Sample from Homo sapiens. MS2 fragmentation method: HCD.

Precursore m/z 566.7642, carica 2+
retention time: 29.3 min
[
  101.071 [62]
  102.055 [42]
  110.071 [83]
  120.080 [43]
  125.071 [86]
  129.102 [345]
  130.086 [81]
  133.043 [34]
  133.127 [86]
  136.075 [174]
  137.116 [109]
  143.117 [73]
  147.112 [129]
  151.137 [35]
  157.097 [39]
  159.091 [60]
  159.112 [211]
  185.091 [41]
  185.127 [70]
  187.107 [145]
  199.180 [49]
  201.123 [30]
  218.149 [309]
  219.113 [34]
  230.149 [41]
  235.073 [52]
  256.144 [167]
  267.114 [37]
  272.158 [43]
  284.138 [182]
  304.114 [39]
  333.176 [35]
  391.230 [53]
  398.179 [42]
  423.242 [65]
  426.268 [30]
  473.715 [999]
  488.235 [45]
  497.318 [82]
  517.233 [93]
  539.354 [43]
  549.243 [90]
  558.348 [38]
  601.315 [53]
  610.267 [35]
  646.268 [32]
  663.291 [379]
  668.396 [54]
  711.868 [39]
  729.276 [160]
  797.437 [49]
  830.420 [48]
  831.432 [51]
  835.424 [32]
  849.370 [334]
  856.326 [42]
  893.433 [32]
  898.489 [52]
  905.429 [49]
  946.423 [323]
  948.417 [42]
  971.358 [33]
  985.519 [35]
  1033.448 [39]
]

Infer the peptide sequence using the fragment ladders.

The precursor at m/z 566.7642, charge 2+, has a neutral mass of 1131.514 Da.

From a start of water plus a proton (19.018), the y ions read from the C-terminal end:
y1 147.112: +128.094 = K
y2 218.149: +71.037 = A
y3 333.176: +115.027 = D
y ion 663.291: +330.115 = a stretch of undetermined residues
y ion 849.370: +186.079 = W
y ion 946.423: +97.053 = P
y ion 1033.448: +87.025 = S
Whole peptide (MH+) minus the last y ion: 99.07 = V

Partial sequence: VSPW<gap 330.115>DAK.

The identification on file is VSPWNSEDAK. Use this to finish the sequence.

Gap 330.115 -> NSE (330.118)
Total: 1131.520 Da calculated, 1131.514 Da from the precursor.

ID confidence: 99%
Fragment assignments: y8++ at 473.715 | y6+ at 663.291 | y1-H2O+ at 129.102 | y7+ at 849.370 | y8+ at 946.423 | y2+ at 218.149 | a2+ at 159.112 | internal PW at 284.138 | internal PW-CO at 256.144 | b2+ at 187.107 | y1+ at 147.112 | y9++ at 517.233 | y1-NH3+ at 130.086 | Imm-W at 159.091 | Imm-E at 102.055 | internal PWN at 398.179 | internal SP at 185.091 | internal SP-CO at 157.097 | y9+ at 1033.448 | y3+ at 333.176 | y6-NH3+ at 646.268 | y2-NH3+ at 201.123